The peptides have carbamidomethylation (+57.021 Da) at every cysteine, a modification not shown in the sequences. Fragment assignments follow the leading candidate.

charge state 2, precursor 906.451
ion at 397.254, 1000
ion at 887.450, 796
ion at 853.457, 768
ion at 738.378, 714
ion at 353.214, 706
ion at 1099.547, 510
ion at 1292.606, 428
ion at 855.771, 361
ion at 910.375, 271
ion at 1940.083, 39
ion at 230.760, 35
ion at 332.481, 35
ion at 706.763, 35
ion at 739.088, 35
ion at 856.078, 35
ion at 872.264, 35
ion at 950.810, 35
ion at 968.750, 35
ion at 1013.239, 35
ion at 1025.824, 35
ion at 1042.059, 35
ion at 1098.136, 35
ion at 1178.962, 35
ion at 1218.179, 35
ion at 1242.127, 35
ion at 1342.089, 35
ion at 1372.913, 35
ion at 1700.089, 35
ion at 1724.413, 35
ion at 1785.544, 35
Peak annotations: y3 +LHK (397.254) | y7 (887.450) | y11 (1292.606)
Suggested sequence: GVTYVNSFGEFVDLHK
Assignment confidence: about even
Competing matches: none close
Neutral mass: 1810.887 Da

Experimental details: This sample is of Mus musculus origin. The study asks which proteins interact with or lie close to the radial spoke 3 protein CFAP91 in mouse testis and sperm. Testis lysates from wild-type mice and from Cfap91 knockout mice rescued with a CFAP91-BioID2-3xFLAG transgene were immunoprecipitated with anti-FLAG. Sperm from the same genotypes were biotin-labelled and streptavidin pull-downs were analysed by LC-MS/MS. Recorded for this sample: method: nanoLC-MS/MS, timsTOF Pro. The digesting enzyme was trypsin.